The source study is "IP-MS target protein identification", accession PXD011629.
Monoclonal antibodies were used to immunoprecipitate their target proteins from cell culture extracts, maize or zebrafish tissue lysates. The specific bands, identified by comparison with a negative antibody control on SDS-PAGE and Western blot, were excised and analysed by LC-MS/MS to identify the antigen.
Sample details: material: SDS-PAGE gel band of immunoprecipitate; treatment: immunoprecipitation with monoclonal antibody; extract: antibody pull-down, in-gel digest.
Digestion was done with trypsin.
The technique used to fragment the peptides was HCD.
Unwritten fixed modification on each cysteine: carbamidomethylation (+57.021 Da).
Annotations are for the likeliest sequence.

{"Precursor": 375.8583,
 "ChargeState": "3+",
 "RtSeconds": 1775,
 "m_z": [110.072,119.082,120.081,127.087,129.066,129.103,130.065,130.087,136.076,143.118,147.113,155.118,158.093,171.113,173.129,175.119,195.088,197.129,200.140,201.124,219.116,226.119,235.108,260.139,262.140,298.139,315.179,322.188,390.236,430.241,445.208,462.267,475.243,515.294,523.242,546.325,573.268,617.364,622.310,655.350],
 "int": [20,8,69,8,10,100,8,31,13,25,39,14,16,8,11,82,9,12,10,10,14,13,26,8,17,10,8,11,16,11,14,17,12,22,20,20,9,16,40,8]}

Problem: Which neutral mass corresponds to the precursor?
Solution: Neutral mass = 3 × (m/z − 1.00728) = 1124.553 Da.

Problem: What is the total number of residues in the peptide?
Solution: 10 residues long.

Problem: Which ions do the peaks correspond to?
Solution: [(147.113, "y1"), (262.140, "y2"), (390.236, "y3"), (546.325, "y5"), (617.364, "y6"), (129.103, "y1-H2O"), (130.087, "y1-NH3"), (298.139, "b3-CH4SO"), (445.208, "b4-CH4SO"), (573.268, "b6-CH4SO"), (219.116, "a2"), (120.081, "imm. F")]

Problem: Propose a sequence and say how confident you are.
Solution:
1. M(ox)VDFAGVKDK: 0.99